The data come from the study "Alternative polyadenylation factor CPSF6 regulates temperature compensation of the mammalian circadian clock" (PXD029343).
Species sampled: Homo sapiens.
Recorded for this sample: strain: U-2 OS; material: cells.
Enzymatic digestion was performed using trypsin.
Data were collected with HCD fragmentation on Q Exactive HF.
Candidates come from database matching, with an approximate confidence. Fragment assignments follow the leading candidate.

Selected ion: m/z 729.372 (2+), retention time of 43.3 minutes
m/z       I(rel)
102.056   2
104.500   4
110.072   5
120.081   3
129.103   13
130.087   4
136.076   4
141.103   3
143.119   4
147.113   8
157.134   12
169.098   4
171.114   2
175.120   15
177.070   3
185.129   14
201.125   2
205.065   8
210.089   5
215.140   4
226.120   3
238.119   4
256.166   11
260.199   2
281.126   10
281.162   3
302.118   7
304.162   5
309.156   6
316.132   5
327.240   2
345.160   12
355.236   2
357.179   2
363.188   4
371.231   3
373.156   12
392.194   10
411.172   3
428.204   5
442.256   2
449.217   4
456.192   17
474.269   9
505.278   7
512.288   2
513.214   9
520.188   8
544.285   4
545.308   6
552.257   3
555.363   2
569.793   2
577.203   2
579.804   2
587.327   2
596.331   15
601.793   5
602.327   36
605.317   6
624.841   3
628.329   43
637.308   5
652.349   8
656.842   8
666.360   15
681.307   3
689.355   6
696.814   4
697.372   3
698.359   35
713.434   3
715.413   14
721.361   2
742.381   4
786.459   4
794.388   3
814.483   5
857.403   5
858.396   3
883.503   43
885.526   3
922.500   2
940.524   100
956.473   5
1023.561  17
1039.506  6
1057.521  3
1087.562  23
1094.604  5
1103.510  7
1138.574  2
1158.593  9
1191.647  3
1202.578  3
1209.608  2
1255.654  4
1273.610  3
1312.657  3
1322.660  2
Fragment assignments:
m/z 102.056: E immonium
m/z 110.072: H immonium
m/z 129.103: y1-H2O
m/z 130.087: y1-NH3
m/z 147.113: y1
m/z 157.134: a2
m/z 185.129: b2
m/z 256.166: b3
m/z 327.240: a4
m/z 355.236: b4
m/z 363.188: y3
m/z 552.257: y9 2+
m/z 569.793: y10-CH4SO 2+
m/z 601.793: y10 2+
m/z 605.317: y5
m/z 637.308: y11 2+
m/z 697.372: prec-CH4SO 2+
m/z 698.359: b7-H2O
m/z 742.381: y6
m/z 857.403: y7
m/z 956.473: y8
m/z 1039.506: y9-CH4SO
m/z 1103.510: y9
m/z 1138.574: y10-CH4SO
m/z 1202.578: y10
m/z 1273.610: y11
Proposed sequence: ALAVM[Oxidation]VDHLESEK
Confidence: near certain, 99%
Lower-ranked matches: none
Modified residues: oxidation on M5 | Chemical formula: C62H104N16O22S | Intensity explained: 22% | Cleavages seen: 9 of 12 | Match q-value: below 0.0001 | Protein match: Cytoskeleton-associated protein 5 (CKAP5, Q14008) | Position in protein: 1223-1235 | Taxon: Homo sapiens | Neutral mass: 1456.729 Da | Residues the ladder does not order: A1-L2, L9-E10, S11-E12